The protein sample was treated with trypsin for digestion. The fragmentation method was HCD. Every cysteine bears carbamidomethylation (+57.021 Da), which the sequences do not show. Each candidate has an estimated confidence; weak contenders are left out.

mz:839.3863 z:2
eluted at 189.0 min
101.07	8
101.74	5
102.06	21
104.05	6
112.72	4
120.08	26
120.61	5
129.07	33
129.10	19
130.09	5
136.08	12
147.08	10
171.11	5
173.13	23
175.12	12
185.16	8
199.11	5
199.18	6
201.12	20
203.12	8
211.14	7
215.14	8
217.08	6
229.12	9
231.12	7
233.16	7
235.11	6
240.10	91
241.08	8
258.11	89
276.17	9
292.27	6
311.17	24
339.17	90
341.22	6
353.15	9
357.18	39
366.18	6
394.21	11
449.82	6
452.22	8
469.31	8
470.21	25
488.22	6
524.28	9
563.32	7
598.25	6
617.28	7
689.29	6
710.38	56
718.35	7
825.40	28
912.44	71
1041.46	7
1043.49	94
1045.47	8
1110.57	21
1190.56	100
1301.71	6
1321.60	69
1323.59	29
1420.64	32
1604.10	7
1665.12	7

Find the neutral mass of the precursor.
By the relation M = (m/z − 1.00728) × 2, M is 1676.758 Da.

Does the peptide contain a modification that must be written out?
None.

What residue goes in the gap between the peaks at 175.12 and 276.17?
Difference 101.05, in line with threonine (T) (residue mass 101.05).

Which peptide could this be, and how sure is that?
{"EQVMFMSDSVFTTR": "99%"}

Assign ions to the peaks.
101.07  Imm-Q
102.06  a1
104.05  Imm-M
120.08  Imm-F
175.12  y1
203.12  internal-VM-CO
231.12  internal-VM
240.10  b2-H2O
241.08  b2-NH3
258.11  b2
276.17  y2
339.17  b3-H2O
357.18  b3
470.21  b4-H2O
488.22  b4
524.28  y4
617.28  b5-H2O
710.38  y6
825.40  y7
912.44  y8
1043.49  y9
1190.56  y10
1321.60  y11
1420.64  y12

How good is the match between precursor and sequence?
Theoretical m/z = 839.3842, thus error = +2.5 ppm.